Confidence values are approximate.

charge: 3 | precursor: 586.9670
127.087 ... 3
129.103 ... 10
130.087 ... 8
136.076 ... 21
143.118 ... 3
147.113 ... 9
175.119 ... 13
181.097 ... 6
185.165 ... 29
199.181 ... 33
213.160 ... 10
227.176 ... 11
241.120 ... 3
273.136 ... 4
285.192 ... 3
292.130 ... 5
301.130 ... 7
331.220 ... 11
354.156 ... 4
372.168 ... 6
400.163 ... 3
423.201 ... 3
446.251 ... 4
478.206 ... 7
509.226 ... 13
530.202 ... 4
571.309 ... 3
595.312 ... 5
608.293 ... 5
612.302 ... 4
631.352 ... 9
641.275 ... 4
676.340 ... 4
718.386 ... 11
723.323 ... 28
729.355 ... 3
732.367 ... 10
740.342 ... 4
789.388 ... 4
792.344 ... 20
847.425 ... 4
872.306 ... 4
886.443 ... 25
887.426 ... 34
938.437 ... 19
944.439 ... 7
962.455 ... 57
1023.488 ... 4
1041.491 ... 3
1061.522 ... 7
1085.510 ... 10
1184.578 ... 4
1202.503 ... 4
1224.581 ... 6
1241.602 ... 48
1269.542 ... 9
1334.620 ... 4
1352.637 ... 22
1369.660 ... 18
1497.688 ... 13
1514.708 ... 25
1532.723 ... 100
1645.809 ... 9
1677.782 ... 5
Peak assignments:
- y1+, 175.12
- y2+, 331.22
- y3+, 446.25
- y10+, 1085.51
- y11+, 1184.58
- y12+, 1241.60
- y13+, 1369.66
- y14+, 1532.72
- y15+, 1645.81
- b2+, 227.18
- b11++, 571.31
- y12-NH3+, 1224.58
- y12-H2O++, 612.30
- y13-NH3+, 1352.64
- y14-H2O+, 1514.71
- a2+, 199.18
- internal YQ, 292.13
- imm(Y), 136.08
Peptide call: LIYQGVAHTTGGDDRR
Confidence in the match: 99%
Modified residues: none
Theoretical neutral mass: 1757.8809 Da
Mass error: -1.0 ppm
Bond coverage: 10 of 15
From protein: Guanosine-5'-triphosphate,3'-diphosphate pyrophosphatase (gppA, A0ABD0BRN0)
Measured neutral mass: 1757.879 Da

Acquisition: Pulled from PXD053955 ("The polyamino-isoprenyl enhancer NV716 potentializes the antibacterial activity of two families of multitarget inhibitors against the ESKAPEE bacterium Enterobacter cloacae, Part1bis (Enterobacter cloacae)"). The sample was sourced from Enterobacter cloacae. The study tests whether the membrane-permeabilizing enhancer NV716 lets oxadiazolone (OX) and cyclipostin/cyclophostin (CyC) inhibitors act on Enterobacter cloacae. It identifies their protein targets by click-chemistry activity-based protein profiling. Cultures were treated with alkyne probes iBPyneOX or CyC32yne plus NV716, or DMSO plus NV716 as the control. Biotin-clicked proteins were enriched on streptavidin and compared by label-free quantification. Recorded for this sample: strain: ATCC 23355; material: cell lysate; extract: streptavidin enrichment of click-labelled proteins. Peptides were produced with trypsin as the protease. Acquisition instrument: Q Exactive Plus. Processing: isotope clusters collapsed and converted to charge 1; other peaks left as measured.